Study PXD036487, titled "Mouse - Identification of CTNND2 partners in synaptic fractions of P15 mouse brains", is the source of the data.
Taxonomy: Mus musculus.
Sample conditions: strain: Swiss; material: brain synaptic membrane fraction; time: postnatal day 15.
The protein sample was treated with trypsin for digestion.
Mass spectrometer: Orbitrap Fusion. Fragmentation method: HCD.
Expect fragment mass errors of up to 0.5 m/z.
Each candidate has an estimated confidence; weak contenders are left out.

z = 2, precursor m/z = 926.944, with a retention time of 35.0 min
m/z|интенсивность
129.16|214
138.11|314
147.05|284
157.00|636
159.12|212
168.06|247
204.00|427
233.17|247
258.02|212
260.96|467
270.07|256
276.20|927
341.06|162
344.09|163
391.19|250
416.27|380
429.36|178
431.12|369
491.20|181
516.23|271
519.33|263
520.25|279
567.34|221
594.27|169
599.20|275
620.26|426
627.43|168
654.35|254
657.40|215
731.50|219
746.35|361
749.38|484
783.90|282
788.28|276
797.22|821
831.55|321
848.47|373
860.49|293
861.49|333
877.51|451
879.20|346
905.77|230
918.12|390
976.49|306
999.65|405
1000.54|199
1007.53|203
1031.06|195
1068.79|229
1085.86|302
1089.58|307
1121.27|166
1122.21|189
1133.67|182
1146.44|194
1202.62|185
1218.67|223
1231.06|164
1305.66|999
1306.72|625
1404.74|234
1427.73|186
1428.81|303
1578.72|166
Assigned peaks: y1 (147.05); y2 (276.20); y3 (391.19); y4 (519.33); y5 (620.26); y6 (749.38); y7 (848.47); y8 (976.49); y9 (1089.58); y10 (1218.67); y11 (1305.66); y12 (1404.74); y14^2 (797.22); y15^2 (861.49); b2 (260.96); b8 (877.51); y1-H2O (129.16); b3-H2O (344.09); b4-H2O (431.12); a2 (233.17); a5 (520.25); b7-H2O or y13^2 (746.35); precursor-H2O^2 (918.12); y11 isotope (1306.72)
Best candidate: METSVSEIQVETKDEK
How sure: 99%
Molecular formula: C76H129N19O32S
Theoretical neutral mass: 1851.8772 Da
Cleavages seen: 14 of 15
Protein: A-kinase anchor protein 5 (Akap5, D3YVF0)
Position in protein: 1-16
Order not fixed by the main ion series: T3-S4